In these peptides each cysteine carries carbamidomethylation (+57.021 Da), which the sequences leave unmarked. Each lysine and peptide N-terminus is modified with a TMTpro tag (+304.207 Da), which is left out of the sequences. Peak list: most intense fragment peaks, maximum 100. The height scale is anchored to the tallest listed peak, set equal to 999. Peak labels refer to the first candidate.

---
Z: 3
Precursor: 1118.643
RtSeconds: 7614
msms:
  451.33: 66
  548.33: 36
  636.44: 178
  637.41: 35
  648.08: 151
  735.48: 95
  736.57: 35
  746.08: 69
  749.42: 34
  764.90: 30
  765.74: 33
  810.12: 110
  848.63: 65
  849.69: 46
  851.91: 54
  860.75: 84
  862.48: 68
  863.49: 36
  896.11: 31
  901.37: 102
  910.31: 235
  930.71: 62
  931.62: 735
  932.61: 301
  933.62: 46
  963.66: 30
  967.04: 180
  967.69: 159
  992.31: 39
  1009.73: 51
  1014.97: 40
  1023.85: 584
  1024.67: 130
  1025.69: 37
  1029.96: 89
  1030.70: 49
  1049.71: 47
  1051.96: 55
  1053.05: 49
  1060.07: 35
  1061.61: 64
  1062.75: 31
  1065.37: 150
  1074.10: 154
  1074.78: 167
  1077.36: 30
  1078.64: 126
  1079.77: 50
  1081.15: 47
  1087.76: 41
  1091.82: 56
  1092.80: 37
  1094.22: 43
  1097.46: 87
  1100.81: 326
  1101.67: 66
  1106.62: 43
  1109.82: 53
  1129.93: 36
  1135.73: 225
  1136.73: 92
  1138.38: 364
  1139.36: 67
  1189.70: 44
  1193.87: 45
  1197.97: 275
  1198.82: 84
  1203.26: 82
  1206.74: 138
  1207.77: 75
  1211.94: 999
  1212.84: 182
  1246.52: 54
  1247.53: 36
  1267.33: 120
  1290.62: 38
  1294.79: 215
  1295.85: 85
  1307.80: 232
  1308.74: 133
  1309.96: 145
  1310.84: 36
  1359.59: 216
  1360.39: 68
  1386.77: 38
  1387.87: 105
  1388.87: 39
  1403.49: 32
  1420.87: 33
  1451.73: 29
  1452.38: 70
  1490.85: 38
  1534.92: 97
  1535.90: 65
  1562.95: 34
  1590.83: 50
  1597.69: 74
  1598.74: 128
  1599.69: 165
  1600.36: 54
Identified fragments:
451.33: y1
636.44: y3
735.48: y4
931.62: y6
1078.64: y7
1135.73: y8
1206.74: y9
1307.80: y10
1420.87: y11
1030.70: y17++
548.33: b2
749.42: b4
862.48: b5
1294.79: b6
648.08: b6++
1490.85: b8
810.12: b9++
860.75: b10++
910.31: b11++
967.69: b12++
1023.85: b13++
1074.78: b14++
1138.38: b16++
1211.94: b17++
1452.38: b22++
1061.61: y7-NH3
1189.70: y9-NH3
1203.26: b17-H2O++
637.41: y3 iso1
736.57: y4 iso1
863.49: b5 iso1
1062.75: y7-NH3 iso1
1079.77: y7 iso1
1136.73: y8 iso1
1207.77: y9 iso1
1295.85: b6 iso1
1308.74: y10 iso1
Suggested sequence: NESNIKPVQTVN(deam)ITAGFPVVGQK
Confidence: 55%
Runners-up: NESNIKPVQTVNITAGFPVVGQK via the M+1 peak (confidence 15%); NESNIKPVQ(deam)TVNITAGFPVVGQK (confidence 15%)
From protein: Breast cancer type 1 susceptibility protein (BRCA1, P38398); Species: Homo sapiens

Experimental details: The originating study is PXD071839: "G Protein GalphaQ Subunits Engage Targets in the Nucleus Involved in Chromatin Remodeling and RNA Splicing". Organism of origin: Homo sapiens. Sample conditions: strain: HEK293A; material: cells; extract: streptavidin pulldown of biotinylated proteins; multiplexed conditions: Galphaq(Q209L)-TurboID, Galphaq(wild type)-TurboID, TurboID-CaaX control. The protease here was trypsin. Instrument = Orbitrap Fusion; fragmentation = CID. The fragment scans are low resolution (about ±0.5 m/z).